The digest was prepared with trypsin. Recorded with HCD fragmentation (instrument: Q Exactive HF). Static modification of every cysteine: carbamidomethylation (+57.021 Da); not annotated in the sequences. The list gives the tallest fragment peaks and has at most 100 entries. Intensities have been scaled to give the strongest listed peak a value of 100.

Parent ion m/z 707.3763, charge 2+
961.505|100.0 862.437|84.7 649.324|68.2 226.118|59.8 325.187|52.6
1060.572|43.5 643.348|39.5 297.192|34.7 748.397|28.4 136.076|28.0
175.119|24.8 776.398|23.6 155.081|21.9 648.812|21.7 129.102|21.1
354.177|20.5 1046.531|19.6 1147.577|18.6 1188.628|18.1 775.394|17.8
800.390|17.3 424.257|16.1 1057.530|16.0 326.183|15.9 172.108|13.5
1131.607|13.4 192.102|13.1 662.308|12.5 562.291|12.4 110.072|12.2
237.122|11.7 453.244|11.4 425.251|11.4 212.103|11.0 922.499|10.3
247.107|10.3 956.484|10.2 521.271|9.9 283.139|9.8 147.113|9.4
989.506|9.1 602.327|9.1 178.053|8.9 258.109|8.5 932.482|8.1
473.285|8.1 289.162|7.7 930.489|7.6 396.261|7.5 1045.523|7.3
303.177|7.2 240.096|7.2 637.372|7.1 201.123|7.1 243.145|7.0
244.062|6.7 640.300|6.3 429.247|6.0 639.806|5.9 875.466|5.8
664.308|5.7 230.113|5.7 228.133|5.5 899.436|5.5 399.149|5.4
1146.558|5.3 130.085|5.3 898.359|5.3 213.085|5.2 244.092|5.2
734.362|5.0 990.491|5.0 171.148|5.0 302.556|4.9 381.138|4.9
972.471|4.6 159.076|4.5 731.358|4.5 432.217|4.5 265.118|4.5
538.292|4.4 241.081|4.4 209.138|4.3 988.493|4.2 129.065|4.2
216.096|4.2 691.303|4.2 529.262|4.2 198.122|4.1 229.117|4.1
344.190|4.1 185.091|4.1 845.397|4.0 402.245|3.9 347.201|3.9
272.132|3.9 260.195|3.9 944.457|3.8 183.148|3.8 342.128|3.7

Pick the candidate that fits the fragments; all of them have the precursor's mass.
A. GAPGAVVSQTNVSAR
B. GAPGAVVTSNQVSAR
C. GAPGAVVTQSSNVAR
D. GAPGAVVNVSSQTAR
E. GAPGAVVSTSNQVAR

D

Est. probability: 99%
Interpreted peaks: [(129.065, "b2"), (155.081, "internal PG"), (175.119, "y1"), (198.122, "a3"), (212.103, "internal QT-H2O"), (216.096, "internal SQ"), (226.118, "b3"), (228.133, "internal GAV"), (230.113, "internal QT"), (283.139, "b4"), (325.187, "internal PGAV"), (326.183, "a5"), (347.201, "y3"), (354.177, "b5"), (424.257, "internal PGAVV"), (425.251, "a6"), (453.244, "b6"), (562.291, "y5"), (643.348, "y13++"), (649.324, "y6"), (731.358, "y7-NH3"), (748.397, "y7"), (862.437, "y8"), (961.505, "y9"), (1060.572, "y10"), (1131.607, "y11"), (1188.628, "y12")]